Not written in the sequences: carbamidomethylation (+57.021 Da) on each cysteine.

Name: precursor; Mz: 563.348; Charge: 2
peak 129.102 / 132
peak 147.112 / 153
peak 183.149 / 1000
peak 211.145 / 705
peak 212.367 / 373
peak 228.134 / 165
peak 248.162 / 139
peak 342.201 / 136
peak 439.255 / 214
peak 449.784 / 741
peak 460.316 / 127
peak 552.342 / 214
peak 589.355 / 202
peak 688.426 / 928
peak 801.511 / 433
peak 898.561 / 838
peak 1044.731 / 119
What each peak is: 147.11 is y1, 248.16 is y2, 460.32 is y4, 589.36 is y5, 688.43 is y6, 801.51 is y7, 898.56 is y8, 449.78 is y8²⁺, 228.13 is b3, 129.10 is y1-H2O, 183.15 is internal PL-CO, 211.15 is internal PL, 342.20 is internal LVE, 439.26 is internal PLVE, 552.34 is internal PLVEI
First choice: AGVPLVEIVTK
Probability: 99%
Modifications: none
Molecular formula: C52H92N12O15
Monoisotopic mass: 1124.6805 Da
Intensity explained: 93%
Bond coverage: 7 of 10
Measured neutral mass: 1124.681 Da
Stretches of unproven order: A1-V3, I8-V9

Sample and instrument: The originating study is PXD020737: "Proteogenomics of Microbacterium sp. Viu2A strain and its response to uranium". The biological material was derived from Microbacterium sp. Proteins separated briefly by SDS-PAGE, excised as polyacrylamide bands, trypsin-digested; peptides analysed by nanoLC-MS/MS on a Q Exactive HF with a 180-min gradient. Sample details: strain: Viu2A. Enzyme: trypsin. Run on Q Exactive HF.